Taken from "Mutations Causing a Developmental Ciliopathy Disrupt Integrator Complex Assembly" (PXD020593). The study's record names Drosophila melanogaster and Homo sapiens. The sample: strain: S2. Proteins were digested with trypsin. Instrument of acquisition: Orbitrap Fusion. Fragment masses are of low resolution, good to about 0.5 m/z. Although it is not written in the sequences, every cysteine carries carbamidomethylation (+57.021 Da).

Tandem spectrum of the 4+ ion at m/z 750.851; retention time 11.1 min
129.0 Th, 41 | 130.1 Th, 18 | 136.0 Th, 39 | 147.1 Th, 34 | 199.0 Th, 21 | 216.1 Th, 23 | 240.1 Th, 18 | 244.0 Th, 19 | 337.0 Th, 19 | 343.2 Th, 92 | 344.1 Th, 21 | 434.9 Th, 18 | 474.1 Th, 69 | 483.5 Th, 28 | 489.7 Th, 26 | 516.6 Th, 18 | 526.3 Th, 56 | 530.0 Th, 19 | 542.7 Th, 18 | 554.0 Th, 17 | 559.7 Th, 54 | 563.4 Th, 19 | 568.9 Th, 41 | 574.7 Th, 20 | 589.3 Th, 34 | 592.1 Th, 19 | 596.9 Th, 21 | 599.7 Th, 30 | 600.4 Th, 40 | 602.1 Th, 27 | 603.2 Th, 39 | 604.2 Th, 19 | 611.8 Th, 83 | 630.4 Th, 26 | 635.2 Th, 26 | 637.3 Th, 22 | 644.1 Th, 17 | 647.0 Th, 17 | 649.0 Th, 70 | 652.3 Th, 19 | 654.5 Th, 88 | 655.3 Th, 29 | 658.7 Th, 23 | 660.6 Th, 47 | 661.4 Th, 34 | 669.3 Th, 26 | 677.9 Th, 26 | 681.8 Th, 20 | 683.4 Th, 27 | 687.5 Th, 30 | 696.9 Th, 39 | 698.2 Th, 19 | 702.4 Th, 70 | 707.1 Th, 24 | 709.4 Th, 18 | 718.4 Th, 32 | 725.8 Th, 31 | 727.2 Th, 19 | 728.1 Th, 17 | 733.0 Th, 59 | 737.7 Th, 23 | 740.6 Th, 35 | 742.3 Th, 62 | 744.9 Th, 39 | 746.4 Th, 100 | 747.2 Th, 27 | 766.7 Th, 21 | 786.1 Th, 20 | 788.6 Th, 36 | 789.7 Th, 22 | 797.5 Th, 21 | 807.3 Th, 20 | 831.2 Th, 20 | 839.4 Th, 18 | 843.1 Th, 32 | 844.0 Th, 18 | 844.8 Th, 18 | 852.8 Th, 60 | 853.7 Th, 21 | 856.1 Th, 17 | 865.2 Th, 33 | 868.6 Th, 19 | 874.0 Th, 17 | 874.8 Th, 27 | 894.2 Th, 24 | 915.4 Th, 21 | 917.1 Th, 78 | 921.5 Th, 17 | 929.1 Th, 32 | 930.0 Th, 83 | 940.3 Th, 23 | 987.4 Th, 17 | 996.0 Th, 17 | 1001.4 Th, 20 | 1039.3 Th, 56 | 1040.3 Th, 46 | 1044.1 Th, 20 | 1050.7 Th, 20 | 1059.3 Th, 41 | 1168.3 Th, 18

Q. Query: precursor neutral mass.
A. 2999.375 Da. Working: subtract the proton mass 1.00728 from the m/z, then multiply by 4.

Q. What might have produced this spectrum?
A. SQHQHQQHATHQQQQESSYLDMPVK
Assignment confidence: secure, 99%

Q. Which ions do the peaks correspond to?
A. {"y1-H2O": 129.0, "imm Y": 136.0, "y1": 147.1, "b2-NH3": 199.0, "b2": 216.1, "y3": 343.2, "y4": 474.1, "b13+++": 526.3, "y5": 589.3, "b15+++": 611.8, "y6": 702.4, "b21+++": 843.1, "b14++": 852.8, "y7": 865.2, "b15++": 917.1, "y23+++": 929.1, "y9": 1039.3, "y9 isotope": 1040.3}

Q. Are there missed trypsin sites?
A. Zero missed sites.

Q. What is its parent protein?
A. Transcription factor HNF-4 homolog (Hnf4, P49866, Drosophila melanogaster), residues 580 to 604.